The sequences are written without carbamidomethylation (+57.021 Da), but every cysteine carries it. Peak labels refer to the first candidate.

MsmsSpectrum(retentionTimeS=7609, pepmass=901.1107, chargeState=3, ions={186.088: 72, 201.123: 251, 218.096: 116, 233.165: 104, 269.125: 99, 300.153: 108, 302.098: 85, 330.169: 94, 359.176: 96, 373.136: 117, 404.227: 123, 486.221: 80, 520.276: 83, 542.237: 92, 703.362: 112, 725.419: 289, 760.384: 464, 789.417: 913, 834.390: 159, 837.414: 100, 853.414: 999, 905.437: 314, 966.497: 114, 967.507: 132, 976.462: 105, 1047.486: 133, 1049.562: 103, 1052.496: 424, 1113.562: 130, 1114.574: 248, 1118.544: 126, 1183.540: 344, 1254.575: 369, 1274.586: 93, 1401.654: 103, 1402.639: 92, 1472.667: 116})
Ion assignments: y(4) = 542.237 | y(7) +PTL = 853.414 | y(8) +I = 966.497 | y(9) +F = 1113.562 | b(3) +ALD = 300.153 | b(5) +DA = 486.221 | y(7)-CH4SO = 789.417 | y(9)-CH4SO = 1049.562 | b(15)-NH3 = 1472.667 | DDA internal = 302.098 | y(8) M+1 = 967.507
Putative IDs: {"ALDDATAETMLAQGTVFIPTLTM(+15.99)M(+15.99)K": "high, 90%"}
PTMs: oxidation on M23 and oxidation on M24 | Precursor error: +1.6 ppm | Share of listed intensity explained: 38% | Bond coverage: 6 of 24 | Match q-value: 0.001 | From protein: Amidohydrolase (DC432_14890, A0A2T7VZK8) | Neutral mass: 2700.310 Da | Residues the ladder does not order: A1-D3, D4-A5, T6-V16, P19-L21, T22-K25
Likely interfering peptide: NMITGAAQMDGAILVVAATDGPMAQTR [z=3] - b(3) = 359.176 | y(3) = 404.227 | y(10) = 1047.486 | b(13) = 1274.586

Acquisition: Organism(s): Microbacterium sp. Conditions of this sample: strain: Viu2A. The enzyme used for digestion was trypsin. MS instrument: Q Exactive HF.